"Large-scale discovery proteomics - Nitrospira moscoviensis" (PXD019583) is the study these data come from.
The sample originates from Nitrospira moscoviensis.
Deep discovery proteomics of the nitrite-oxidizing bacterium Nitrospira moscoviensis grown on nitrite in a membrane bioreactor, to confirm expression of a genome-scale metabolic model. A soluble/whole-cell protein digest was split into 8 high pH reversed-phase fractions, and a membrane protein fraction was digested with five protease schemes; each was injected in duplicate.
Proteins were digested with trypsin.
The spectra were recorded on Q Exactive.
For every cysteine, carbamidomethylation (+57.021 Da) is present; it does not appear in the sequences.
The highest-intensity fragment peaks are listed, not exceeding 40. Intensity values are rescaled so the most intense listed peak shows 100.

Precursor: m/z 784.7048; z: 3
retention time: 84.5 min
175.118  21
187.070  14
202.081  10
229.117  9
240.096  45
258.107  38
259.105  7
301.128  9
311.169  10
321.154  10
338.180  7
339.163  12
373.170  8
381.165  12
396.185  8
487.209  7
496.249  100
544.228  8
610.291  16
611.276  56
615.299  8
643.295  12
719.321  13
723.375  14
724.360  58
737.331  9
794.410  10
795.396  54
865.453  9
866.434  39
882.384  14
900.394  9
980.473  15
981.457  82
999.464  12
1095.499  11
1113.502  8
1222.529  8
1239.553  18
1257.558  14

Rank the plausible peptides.
EQVGWHYTNSGIDAALNGTYR - 99%

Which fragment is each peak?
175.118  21 y1
187.070  14 DA internal
202.081  10 NS internal
229.117  9 ID internal
240.096  45 b2-H2O
258.107  38 b2
259.105  7 ?
301.128  9 HY internal
311.169  10 ?
321.154  10 y2-NH3
338.180  7 y2
339.163  12 b3-H2O
373.170  8 SGID internal
381.165  12 GWH internal
396.185  8 b4-H2O
487.209  7 WHY internal
496.249  100 y4
544.228  8 GWHY internal
610.291  16 y5
611.276  56 ?
615.299  8 ?
643.295  12 ?
719.321  13 b6-H2O
723.375  14 y6
724.360  58 ?
737.331  9 b6
794.410  10 y7
795.396  54 ?
865.453  9 y8
866.434  39 ?
882.384  14 b7-H2O
900.394  9 b7
980.473  15 y9
981.457  82 ?
999.464  12 ?
1095.499  11 ?
1113.502  8 ?
1222.529  8 ?
1239.553  18 ?
1257.558  14 ?